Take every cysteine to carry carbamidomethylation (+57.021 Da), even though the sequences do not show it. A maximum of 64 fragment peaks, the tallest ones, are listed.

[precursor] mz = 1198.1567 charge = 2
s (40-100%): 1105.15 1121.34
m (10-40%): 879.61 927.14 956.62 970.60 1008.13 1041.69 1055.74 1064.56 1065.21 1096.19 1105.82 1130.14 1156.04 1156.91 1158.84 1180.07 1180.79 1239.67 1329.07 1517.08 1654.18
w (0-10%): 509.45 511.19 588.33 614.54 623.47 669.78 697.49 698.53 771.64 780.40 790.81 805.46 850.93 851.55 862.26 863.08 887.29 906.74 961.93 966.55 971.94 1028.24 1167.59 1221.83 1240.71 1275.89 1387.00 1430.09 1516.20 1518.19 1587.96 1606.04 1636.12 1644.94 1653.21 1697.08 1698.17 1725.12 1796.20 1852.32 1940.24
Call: ADGLVSGAAHSTGDTVR[Label:13C(6)15N(4)]PALQIIK[Label:13C(6)15N(2)] - 99%
Modifications: a heavy SILAC label on R17 and a heavy SILAC label on K24; Elemental formula: C90[13C]12H173N25[15N]6O34; Cleavages seen: 17 of 23; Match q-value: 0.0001; Organism: Staphylococcus aureus; Order not shown by the fragments: A1-D2, G3-V5, G13-D14, P18-L20
Peaks accounted for: y22²⁺ at 1105.15 | b23²⁺ at 1121.34 | y10 at 1156.91 | b22²⁺ at 1064.56 | y14 at 1517.08 | b21²⁺ at 1008.13 | b14 at 1239.67 | y15 at 1654.18 | b10 at 879.61 | y9 at 1055.74 | y12 at 1329.07 | y18²⁺ at 927.14 | y19²⁺ at 970.60 | y8 at 956.62 | y19 at 1940.24 | b11 at 966.55 | b14-H2O at 1221.83 | b17 at 1606.04 | y13 at 1430.09 | y16 at 1725.12 | y16²⁺ at 863.08 | y14 M+1 at 1518.19 | y7 at 790.81 | a10 at 851.55 | b17-H2O at 1587.96 | y17 at 1796.20 | b14 M+1 at 1240.71 | y15-H2O at 1636.12 | y4 at 509.45

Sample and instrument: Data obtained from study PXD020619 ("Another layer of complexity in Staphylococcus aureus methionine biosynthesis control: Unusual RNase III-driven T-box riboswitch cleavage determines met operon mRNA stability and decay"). The sample under study is from Staphylococcus aureus subsp. aureus str. Newman. The sample: strain: Newman; material: cells; medium: chemically defined medium without methionine; treatment: methionine addition after methionine deprivation; dose: 10 mM methionine. Protein cleavage by trypsin. Fragments were measured at unit resolution, so match them within 0.5 m/z.